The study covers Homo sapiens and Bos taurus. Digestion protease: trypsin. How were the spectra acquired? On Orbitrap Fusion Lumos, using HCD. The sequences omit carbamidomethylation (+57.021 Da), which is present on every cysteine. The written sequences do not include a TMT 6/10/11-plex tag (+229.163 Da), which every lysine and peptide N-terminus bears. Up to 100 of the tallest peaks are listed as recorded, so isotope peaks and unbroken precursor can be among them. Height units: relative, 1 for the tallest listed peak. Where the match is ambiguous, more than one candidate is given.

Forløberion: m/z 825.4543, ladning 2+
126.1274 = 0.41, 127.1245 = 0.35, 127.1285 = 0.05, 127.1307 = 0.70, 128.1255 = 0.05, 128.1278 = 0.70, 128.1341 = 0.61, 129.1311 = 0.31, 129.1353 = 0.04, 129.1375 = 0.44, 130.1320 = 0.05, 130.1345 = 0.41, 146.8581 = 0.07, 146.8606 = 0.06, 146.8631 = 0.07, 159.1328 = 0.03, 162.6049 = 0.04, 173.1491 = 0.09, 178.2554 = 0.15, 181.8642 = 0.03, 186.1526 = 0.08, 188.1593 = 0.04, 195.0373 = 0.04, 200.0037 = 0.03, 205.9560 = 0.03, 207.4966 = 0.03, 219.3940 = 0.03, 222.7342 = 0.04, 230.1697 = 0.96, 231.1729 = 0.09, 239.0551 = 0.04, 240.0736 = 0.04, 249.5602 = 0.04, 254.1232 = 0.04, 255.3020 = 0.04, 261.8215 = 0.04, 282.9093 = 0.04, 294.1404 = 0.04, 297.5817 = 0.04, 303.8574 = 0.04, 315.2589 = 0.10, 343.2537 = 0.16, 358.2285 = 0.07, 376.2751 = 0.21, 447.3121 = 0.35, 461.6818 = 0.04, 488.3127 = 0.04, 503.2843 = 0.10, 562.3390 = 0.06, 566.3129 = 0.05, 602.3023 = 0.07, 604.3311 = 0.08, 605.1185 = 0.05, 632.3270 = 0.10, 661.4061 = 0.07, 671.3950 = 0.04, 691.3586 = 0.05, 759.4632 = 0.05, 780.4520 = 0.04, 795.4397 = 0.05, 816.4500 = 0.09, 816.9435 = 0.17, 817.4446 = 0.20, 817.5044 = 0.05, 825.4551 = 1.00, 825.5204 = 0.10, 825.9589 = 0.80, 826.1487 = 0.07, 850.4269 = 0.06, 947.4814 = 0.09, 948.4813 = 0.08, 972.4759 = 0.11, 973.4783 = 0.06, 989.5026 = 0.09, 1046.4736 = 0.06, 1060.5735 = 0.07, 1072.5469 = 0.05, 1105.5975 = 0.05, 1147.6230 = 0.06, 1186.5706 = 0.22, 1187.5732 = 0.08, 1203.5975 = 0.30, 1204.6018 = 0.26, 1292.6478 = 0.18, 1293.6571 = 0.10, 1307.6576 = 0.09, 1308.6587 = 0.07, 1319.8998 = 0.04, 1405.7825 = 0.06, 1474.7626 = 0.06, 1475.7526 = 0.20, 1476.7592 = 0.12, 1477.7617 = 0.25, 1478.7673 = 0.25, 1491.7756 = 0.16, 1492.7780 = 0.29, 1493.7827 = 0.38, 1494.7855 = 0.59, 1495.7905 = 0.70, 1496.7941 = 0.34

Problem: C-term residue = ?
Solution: Lysine [K].

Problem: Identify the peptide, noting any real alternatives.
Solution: {"LCESNRVDAK": "99%"}

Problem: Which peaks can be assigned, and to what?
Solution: precursor^2 at 825.4551 | cleaved tag at 230.1697 | precursor^2+i at 825.9589 | tag reporter at 128.1278 | tag reporter at 127.1307 | tag reporter at 128.1341 | tag reporter at 129.1375 | tag reporter at 130.1345 | tag reporter at 126.1274 | y2 at 447.3121 | tag reporter at 127.1245 | tag reporter at 129.1311 | b8 at 1203.5975 | b8+i at 1204.6018 | b8-17 at 1186.5706 | y1 at 376.2751 | precursor-17^2+i at 817.4446 | precursor-17^2 at 816.9435 | b1 at 343.2537 | b6-17 at 972.4759 | b2 at 503.2843 | a1 at 315.2589 | b3 at 632.3270 | b6 at 989.5026 | y9 at 1307.6576 | cleaved tag+i at 231.1729 | precursor-18^2 at 816.4500 | b8-17+i at 1187.5732 | a3 at 604.3311 | b8^2 at 602.3023 | y4 at 661.4061 | y9+i at 1308.6587 | b6-17+i at 973.4783 | y3 at 562.3390 | y8 at 1147.6230 | y5 at 817.5044 | tag reporter at 127.1285 | tag reporter at 130.1320 | tag reporter at 128.1255 | tag reporter at 129.1353

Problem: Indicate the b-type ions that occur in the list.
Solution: b1, b2, b3, b6 and b8.

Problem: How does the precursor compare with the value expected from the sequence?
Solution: Calculated m/z 825.4559 implies an error of -1.9 ppm.